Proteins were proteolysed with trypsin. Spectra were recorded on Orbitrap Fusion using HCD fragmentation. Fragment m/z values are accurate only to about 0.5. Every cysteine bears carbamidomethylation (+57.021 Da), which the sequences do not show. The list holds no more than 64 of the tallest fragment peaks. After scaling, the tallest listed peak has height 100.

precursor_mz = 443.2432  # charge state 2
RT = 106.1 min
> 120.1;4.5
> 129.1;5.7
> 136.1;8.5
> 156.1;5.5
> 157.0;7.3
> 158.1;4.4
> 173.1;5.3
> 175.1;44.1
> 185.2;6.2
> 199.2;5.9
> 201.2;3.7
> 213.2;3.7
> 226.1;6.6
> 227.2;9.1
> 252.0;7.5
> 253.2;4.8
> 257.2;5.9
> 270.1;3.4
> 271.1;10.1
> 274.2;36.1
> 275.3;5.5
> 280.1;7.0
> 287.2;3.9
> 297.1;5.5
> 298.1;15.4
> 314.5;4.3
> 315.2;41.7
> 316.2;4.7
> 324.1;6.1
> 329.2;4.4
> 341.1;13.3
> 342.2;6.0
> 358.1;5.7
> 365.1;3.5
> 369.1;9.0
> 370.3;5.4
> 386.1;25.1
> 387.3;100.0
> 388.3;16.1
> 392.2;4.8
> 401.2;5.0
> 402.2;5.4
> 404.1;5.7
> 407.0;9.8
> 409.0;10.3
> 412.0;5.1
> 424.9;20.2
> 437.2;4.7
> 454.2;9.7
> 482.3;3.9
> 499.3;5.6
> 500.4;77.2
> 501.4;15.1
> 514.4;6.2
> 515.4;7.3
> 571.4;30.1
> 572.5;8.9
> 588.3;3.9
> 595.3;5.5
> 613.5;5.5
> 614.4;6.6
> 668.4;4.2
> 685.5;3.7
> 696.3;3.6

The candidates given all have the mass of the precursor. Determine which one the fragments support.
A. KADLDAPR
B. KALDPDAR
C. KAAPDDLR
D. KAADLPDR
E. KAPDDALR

D, peptide KAADLPDR. The counts of b and y ions that match are 4 for A, 2 for B, 2 for C, 6 for D and 3 for E.

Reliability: probable
Peak annotations:
387.3  y3+
500.4  y4+
175.1  y1+
386.1  b4+
388.3  y3+ isotope
501.4  y4+ isotope
271.1  b3+
369.1  b4-NH3+ or y3-H2O+
157.0  y1-H2O+
499.3  b5+
668.4  y6-H2O+